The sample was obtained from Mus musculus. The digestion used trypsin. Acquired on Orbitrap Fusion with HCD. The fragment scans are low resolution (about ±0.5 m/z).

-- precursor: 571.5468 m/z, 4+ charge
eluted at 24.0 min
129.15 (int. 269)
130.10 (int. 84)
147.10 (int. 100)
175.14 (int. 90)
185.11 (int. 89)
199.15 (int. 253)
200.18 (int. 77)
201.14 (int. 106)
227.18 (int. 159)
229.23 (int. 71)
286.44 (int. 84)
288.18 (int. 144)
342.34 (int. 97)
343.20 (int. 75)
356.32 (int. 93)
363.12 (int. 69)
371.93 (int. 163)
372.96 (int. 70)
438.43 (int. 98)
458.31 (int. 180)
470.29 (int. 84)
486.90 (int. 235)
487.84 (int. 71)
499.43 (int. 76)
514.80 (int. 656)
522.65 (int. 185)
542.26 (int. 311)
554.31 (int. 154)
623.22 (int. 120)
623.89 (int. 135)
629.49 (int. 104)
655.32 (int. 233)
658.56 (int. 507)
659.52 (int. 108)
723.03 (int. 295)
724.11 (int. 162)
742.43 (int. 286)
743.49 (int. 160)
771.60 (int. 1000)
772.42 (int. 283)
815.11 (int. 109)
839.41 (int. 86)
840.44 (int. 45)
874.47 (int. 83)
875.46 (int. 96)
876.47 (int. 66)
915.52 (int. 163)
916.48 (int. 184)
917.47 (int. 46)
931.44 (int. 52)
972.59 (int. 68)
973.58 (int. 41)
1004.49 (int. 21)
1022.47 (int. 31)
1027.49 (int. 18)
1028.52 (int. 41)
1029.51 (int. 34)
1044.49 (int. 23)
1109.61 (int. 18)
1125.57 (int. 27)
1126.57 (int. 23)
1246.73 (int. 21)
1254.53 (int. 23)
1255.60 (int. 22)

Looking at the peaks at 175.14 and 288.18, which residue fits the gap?
The observed gap, 113.04, agrees with the residue mass of leucine or isoleucine (L/I), 113.08.

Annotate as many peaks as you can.
175.14 = y1 +R, 288.18 = y2 +I, 1044.49 = y9, 658.56 = y12^2 +GTL, 723.03 = y13^2 +E, 771.60 = y14^2 +P, 514.80 = y14^3, 815.11 = y15^2 +S, 542.26 = b4, 655.32 = b5 +L, 742.43 = b6 +S, 371.93 = b6^2, 839.41 = b7 +P, 623.22 = b17^3, 1027.49 = y9-17, 1109.61 = b10-17, 129.15 = a1, 743.49 = b6+i, 840.44 = b7+i

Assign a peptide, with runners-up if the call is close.
RQEQLSPEGTLPASRTDEIR
Assignment confidence: 0.99